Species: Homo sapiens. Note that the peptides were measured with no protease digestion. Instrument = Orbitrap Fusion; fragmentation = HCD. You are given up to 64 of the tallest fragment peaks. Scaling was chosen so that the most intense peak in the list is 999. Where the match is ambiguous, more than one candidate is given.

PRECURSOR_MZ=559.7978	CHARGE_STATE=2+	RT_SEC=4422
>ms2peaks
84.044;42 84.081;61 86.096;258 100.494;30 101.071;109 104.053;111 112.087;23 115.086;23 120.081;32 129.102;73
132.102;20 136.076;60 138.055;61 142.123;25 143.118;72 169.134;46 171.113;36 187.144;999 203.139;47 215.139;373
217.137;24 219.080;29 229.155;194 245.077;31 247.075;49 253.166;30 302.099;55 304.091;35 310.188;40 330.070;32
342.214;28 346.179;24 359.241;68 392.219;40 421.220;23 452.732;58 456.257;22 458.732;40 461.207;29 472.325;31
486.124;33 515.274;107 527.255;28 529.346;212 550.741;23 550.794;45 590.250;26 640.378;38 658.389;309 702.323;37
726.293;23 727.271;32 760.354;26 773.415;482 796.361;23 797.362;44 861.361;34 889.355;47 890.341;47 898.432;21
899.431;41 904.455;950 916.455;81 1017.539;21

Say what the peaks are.
| m/z | ion |
|---|---|
| 84.044 | imm E-H2O |
| 86.096 | imm L/I |
| 104.053 | imm M |
| 112.087 | imm R-NH3 |
| 143.118 | internal-GL-CO |
| 171.113 | internal-GL |
| 187.144 | a2 |
| 203.139 | y2 |
| 215.139 | b2 |
| 219.080 | internal-MD-CO |
| 245.077 | internal-DE |
| 247.075 | internal-MD |
| 302.099 | internal-DEG |
| 342.214 | y3-NH3 |
| 346.179 | b3 |
| 359.241 | y3 |
| 452.732 | y8^2 |
| 456.257 | internal-EGLR |
| 458.732 | b8^2 |
| 461.207 | b4 |
| 472.325 | y4 |
| 515.274 | b9^2 |
| 529.346 | y5 |
| 550.794 | precursor-H2O^2 |
| 590.250 | b5 |
| 640.378 | y6-H2O |
| 658.389 | y6 |
| 760.354 | b7 |
| 773.415 | y7 |
| 899.431 | b8-NH3 |
| 904.455 | y8 |
| 916.455 | b8 |
| 1017.539 | y9 |

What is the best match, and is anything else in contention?
TLMDEGLRLA
Match confidence: 99%

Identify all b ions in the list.
b2, b3, b4, b5, b7, b8 and b9.

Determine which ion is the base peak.
The annotation at m/z 187.144 is a2, which stands for the first 2 residues (TL), charge 1+, minus CO.

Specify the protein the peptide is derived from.
NGFI-A-binding protein 2 (NAB2, Q15742), residues 458 to 467.

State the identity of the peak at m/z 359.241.
m/z 359.241 is labelled y3, which refers to the last 3 residues (RLA), charge 1+.